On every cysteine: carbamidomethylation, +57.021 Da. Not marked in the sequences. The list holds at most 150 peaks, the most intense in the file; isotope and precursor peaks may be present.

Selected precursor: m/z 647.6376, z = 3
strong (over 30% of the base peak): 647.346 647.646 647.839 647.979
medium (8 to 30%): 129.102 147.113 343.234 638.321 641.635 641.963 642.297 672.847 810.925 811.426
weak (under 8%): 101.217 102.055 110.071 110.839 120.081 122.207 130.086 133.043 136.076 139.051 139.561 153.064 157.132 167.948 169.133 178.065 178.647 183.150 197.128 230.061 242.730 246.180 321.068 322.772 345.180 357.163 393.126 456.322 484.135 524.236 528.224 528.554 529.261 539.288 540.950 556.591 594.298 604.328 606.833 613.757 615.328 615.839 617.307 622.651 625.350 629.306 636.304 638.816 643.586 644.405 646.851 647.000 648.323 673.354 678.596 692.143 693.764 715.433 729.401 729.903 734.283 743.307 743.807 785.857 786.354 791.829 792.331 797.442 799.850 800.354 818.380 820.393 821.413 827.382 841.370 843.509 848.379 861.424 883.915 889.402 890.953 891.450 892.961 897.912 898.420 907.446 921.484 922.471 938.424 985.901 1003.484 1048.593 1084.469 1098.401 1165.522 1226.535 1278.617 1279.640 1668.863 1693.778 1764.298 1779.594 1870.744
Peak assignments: 147.113 = y1 | 246.180 = y2 | 343.234 = y3 | 456.322 = y4 | 715.433 = y6 | 843.509 = y7 | 604.328 = y10++ | 672.847 = y11++ | 729.401 = y12++ | 810.925 = y13++ | 890.953 = y14++ | 594.298 = y14+++ | 321.068 = b2 | 484.135 = b3 | 734.283 = b5 | 1098.401 = b8 | 613.757 = b9++ | 693.764 = b10++ | 743.307 = b11++ | 799.850 = b12++ | 848.379 = b13++ | 897.912 = b14++ | 129.102 = y1-H2O | 130.086 = y1-NH3 | 889.402 = b14-NH3++ | 133.043 = a1 | 641.635 = parent-H2O+++ | 641.963 = parent-NH3+++ | 647.646 = parent+++ | 197.128 = internal-PV | 110.071 = Imm-H | 120.081 = Imm-F | 136.076 = Imm-Y | 642.297 = parent-NH3+++ M+1 | 647.979 = parent+++ M+1 | 673.354 = y11++ M+1 | 729.903 = y12++ M+1 | 743.807 = b11++ M+1 | 800.354 = b12++ M+1 | 811.426 = y13++ M+1 | 891.450 = y14++ M+1 | 898.420 = b14++ M+1
Match: CCYLHCGFKCVIPVK
Reliability: confident, 99%
Modified residues: only the fixed ones | Monoisotopic mass: 1939.8929 Da | Precursor error: -1.0 ppm | Measured neutral mass: 1939.891 Da | Order not fixed by the main ion series: C6-F8

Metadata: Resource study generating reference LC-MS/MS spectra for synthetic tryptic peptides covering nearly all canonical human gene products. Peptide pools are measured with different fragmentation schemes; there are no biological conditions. Experimental condition: run type: standard. Ion dissociation was performed by HCD. Sample: chemically synthesised peptides.